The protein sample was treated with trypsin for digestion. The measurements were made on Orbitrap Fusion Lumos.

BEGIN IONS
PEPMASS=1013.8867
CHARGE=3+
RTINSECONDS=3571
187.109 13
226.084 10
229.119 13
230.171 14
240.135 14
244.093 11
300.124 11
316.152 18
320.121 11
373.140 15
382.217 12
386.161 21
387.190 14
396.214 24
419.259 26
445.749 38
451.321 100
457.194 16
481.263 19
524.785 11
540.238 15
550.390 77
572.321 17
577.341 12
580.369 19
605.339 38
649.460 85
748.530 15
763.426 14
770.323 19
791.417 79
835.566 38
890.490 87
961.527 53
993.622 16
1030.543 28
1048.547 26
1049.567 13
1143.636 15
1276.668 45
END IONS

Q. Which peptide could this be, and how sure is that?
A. [+304.2071]-NWWVASIDVVENEEASASVVVK[+304.2071]
Confidence in the match: 99%

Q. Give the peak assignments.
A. 187.109 [int SV] | 226.084 [int EN-H2O] | 229.119 [int ID] | 244.093 [int EN] | 316.152 [int SID] | 387.190 [int ASID] | 419.259 [b1] | 451.321 [y1] | 550.390 [y2] | 577.341 [a2] | 605.339 [b2] | 649.460 [y3] | 748.530 [y4] | 763.426 [a3] | 791.417 [b3] | 835.566 [y5] | 890.490 [b4] | 961.527 [b5] | 993.622 [y7] | 1030.543 [b6-H2O] | 1048.547 [b6] | 1143.636 [b7-H2O] | 1276.668 [b8]

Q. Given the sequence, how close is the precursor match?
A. Referenced to the computed m/z of 1013.8809, the error is +5.7 ppm.

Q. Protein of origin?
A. Dihydropteridine reductase (Qdpr, Q8BVI4), residues 31 to 52.

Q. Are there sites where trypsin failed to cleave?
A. No site was missed.

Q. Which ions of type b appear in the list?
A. b1, b2, b3, b4, b5, b6 and b8.